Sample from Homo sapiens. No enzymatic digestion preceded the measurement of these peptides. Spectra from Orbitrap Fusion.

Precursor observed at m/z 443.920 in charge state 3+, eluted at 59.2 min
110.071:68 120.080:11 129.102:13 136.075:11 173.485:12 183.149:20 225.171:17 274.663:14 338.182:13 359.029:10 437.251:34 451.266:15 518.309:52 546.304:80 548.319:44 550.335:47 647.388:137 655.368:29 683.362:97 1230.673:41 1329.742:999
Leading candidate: RLFEHPLYRV
ID confidence: highly likely, 90%
Other candidates: -
PTMs: none
Chemical formula: C63H96N18O14
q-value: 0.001
Neutral mass: 1328.738 Da
Order not fixed by the main ion series: R1-E4, Y8-V10
Fragment ions: 110.07 is immonium H; 120.08 is immonium F; 136.08 is immonium Y; 437.25 is y3; 518.31 is a4; 546.30 is b4; 550.34 is y4; 647.39 is y5; 655.37 is a5; 683.36 is b5; 1329.74 is precursor